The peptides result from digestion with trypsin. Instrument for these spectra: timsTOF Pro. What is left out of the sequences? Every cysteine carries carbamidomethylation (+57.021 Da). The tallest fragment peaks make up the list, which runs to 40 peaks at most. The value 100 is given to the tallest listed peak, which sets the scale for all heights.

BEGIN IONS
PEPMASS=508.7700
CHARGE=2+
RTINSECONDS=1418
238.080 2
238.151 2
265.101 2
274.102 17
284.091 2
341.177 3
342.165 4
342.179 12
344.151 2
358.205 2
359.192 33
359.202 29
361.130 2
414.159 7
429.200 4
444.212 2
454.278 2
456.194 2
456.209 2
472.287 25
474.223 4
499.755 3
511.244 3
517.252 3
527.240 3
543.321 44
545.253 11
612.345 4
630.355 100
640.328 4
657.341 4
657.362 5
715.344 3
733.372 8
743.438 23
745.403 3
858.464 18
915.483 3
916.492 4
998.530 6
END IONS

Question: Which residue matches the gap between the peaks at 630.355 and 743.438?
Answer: The gap amounts to 113.083; the matching residue is leucine or isoleucine (L/I) at residue mass 113.084.

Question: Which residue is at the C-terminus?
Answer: R = arginine.

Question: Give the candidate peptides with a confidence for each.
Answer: TGDLSALPSR
Probability correct: 0.99

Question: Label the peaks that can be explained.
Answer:
359.202 → y3
472.287 → y4
543.321 → y5
630.355 → y6
743.438 → y7
858.464 → y8
915.483 → y9
274.102 → b3
545.253 → b6
342.179 → y3-NH3
454.278 → y4-H2O
612.345 → y6-H2O
456.209 → b5-H2O
527.240 → b6-H2O
640.328 → b7-H2O

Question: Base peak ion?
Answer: Peak at m/z 630.355, assigned y6: the last 6 residues (SALPSR), charge 1+.

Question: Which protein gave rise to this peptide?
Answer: FeS assembly protein SufD (sufD, A0A0H3C7S9), residues 9 to 18.